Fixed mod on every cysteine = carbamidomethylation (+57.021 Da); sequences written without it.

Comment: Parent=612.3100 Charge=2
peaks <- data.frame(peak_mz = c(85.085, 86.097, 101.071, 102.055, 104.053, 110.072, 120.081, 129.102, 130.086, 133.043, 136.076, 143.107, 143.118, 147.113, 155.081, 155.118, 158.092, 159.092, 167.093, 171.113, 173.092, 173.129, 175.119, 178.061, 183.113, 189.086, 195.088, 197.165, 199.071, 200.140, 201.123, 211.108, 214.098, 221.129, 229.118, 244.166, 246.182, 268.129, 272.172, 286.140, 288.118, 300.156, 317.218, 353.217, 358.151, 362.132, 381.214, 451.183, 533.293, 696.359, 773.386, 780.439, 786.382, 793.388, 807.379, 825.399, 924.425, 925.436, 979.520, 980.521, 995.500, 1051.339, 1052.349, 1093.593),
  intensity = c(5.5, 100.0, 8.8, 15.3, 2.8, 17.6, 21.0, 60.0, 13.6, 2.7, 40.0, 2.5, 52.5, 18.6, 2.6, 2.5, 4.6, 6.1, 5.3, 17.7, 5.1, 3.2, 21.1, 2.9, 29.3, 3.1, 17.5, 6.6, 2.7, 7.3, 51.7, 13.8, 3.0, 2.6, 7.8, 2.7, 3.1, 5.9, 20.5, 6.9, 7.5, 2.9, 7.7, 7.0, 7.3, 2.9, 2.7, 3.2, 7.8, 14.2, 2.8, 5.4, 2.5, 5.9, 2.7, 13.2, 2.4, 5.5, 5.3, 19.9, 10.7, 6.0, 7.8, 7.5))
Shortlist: {"EVGLEYSEAVK": "99%"}
Modified residues: none | Elemental formula: C54H86N12O20 | Monoisotopic mass: 1222.6081 Da | Precursor mass error: -2.2 ppm | Share of listed intensity explained: 61% | Precursor neutral mass: 1222.605 Da | Order not fixed by the main ion series: E1-V2, S7-E8
Fragment ions:
147.113  y1
246.182  y2
317.218  y3
533.293  y5
696.359  y6
825.399  y7
995.500  y9
229.118  b2
286.140  b3
129.102  y1-18
130.086  y1-17
211.108  b2-18
268.129  b3-18
381.214  b4-18
102.055  a1
201.123  a2
143.118  GL-28 internal
171.113  GL internal
288.118  SEA internal
300.156  GLE internal
451.183  YSEA internal
86.097  immonium L/I
136.076  immonium Y

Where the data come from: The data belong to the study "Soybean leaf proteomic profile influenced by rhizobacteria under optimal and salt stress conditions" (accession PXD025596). Sample from Glycine max. Leaf protein extracted with a plant total protein kit after methanol/acetone washes, tryptic digestion, shotgun LC-MS/MS on Orbitrap, Mascot search against soybean RefSeq. Conditions of this sample: material: leaf; setting: growth chamber, vermiculite; time: 28 days after planting. Peptides were produced with trypsin as the protease. The peptides were measured on Q Exactive HF.